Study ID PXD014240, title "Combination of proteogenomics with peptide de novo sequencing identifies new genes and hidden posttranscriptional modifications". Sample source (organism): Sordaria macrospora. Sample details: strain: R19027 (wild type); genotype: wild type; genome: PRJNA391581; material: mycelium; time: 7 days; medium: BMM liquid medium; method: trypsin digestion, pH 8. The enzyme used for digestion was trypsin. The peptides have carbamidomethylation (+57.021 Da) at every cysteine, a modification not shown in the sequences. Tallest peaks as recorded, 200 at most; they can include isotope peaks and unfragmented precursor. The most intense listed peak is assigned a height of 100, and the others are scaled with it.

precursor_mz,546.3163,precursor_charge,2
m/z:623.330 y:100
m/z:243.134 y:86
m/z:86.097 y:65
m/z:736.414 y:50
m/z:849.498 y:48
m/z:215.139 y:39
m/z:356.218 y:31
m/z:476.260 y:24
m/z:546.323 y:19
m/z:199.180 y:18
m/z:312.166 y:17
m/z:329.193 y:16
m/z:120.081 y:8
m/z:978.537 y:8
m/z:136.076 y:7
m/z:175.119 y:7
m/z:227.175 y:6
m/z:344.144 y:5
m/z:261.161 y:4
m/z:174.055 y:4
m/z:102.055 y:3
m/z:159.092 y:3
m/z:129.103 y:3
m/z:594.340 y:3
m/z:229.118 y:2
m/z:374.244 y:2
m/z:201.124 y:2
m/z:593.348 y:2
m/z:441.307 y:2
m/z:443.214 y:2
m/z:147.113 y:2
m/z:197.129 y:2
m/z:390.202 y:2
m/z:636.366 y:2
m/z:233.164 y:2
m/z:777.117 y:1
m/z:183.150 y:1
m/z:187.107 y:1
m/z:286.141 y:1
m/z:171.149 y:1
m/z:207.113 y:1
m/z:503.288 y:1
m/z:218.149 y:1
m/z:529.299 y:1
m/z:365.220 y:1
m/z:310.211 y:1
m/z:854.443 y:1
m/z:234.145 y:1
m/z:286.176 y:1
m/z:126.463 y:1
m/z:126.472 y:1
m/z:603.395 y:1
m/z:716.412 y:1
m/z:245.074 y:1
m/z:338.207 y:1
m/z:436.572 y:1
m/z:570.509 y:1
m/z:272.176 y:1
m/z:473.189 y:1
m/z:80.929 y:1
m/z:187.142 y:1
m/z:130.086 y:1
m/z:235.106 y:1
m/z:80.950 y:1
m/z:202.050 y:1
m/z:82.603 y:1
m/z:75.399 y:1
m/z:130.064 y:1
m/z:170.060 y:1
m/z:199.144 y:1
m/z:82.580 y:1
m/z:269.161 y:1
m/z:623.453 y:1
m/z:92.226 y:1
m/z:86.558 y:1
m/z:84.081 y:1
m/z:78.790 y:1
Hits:
1. LELIFFPGR (99%)
Modified residues: none; Calculated mass: 1090.6175 Da; Matched intensity: 84%; Bond coverage: 7 of 8; Protein match: Nucleoporin NUP120 (SMACR_04276, A0A8S8ZYE1); Location: 431-439; Taxon: Sordaria macrospora; Measured neutral mass: 1090.618 Da; Termini: one end was not made by the enzyme; Order taken from the database: P7-G8
Fragment ions: 86.10 immonium L/I, 102.06 immonium E, 120.08 immonium F, 175.12 y1, 199.18 internal-LI-CO, 215.14 a2, 227.18 internal-LI, 233.16 internal-IF-CO, 243.13 b2, 261.16 internal-IF, 312.17 y5(2+), 329.19 y3, 338.21 b3-H2O, 356.22 b3, 374.24 internal-LIF, 476.26 y4, 503.29 internal-ELIF, 623.33 y5, 736.41 y6, 849.50 y7, 978.54 y8